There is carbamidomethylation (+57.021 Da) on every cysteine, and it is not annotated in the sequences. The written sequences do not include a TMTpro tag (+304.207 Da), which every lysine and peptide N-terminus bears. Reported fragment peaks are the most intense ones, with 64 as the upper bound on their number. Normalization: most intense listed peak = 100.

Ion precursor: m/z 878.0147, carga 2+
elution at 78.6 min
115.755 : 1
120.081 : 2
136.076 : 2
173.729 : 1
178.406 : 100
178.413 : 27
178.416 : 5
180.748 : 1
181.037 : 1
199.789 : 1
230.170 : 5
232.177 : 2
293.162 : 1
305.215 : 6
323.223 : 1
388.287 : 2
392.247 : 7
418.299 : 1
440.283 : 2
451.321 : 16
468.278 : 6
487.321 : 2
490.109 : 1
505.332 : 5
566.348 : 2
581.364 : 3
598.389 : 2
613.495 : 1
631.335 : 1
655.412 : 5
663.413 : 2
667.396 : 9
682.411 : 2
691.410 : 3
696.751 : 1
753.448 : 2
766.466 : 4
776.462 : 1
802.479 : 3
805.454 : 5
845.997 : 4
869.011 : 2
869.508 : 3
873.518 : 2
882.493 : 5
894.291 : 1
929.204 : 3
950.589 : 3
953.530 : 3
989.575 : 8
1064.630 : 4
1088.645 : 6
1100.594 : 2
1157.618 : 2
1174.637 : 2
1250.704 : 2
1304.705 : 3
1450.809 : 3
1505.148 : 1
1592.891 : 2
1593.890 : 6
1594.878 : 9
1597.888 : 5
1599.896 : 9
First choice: SIWNALVTDK [0.99]
Chemical formula: C68[13C]14H133N15[15N]4O22 | Calculated monoisotopic mass: 1754.0224 Da | Backbone bonds with an ion: 8 of 9 | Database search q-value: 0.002 | From protein: Proteasome adapter and scaffold protein ECM29 (ECPAS, Q5VYK3) | Precursor neutral mass: 1754.015 Da | Termini: one end was not made by the enzyme
Ion assignments:
| m/z | ion |
|---|---|
| 451.321 | y1 |
| 566.348 | y2 |
| 667.396 | y3 |
| 766.466 | y4 |
| 950.589 | y6 |
| 1064.630 | y7 |
| 1250.704 | y8 |
| 392.247 | b1 |
| 505.332 | b2 |
| 691.410 | b3 |
| 805.454 | b4 |
| 989.575 | b6 |
| 1088.645 | b7 |
| 487.321 | b2-H2O |
| 663.413 | a3 |
| 869.011 | p-H2O++ |
| 869.508 | p-NH3++ |
| 305.215 | intact tag |

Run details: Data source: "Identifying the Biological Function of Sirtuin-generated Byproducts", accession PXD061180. The sample analysed here came from Homo sapiens. Experimental condition: strain: HCT116; material: cell lysate; extract: soluble fraction after 48-58 °C heat gradient; multiplexed treatments: water control, O-acetyl-ADP-ribose, ADP-ribose, nicotinamide, NAD, AMP (1 mM each). The protease used was trypsin. Recorded with HCD fragmentation (instrument: Orbitrap Fusion Lumos).